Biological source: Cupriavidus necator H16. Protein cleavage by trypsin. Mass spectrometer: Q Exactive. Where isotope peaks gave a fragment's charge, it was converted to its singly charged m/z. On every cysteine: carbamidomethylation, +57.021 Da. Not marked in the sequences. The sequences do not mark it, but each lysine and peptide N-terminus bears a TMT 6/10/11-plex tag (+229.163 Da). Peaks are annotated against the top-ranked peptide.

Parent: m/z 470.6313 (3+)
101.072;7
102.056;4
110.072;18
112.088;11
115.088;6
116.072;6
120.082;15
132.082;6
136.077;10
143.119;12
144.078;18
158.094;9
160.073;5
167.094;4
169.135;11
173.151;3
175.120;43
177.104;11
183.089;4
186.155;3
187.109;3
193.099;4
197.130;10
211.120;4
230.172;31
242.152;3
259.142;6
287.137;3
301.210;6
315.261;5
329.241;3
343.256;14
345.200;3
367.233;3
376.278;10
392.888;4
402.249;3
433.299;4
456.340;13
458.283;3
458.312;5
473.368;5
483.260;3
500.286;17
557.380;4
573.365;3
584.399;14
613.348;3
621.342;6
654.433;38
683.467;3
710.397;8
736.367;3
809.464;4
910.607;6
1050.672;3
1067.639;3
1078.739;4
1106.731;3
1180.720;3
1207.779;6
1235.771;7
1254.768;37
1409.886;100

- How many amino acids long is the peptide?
  The peptide is 10 residues long.

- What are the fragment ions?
    101.07 imm(Q)
  102.06 imm(E)
  112.09 imm(R-NH3)
  158.09 y1-NH3
  175.12 y1
  230.17 intact tag
  287.14 y2-NH3
  315.26 a1
  343.26 b1
  456.34 b2
  483.26 y4-NH3
  500.29 y4
  584.40 b3
  683.47 b4
  710.40 y6-NH3
  809.46 y7-NH3
  910.61 b6
  1067.64 y9
  1078.74 a8
  1106.73 b8
  1207.78 a9
  1235.77 b9
  1409.89 precursor

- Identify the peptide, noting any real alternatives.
  LLQVARPVER, near certain, 99%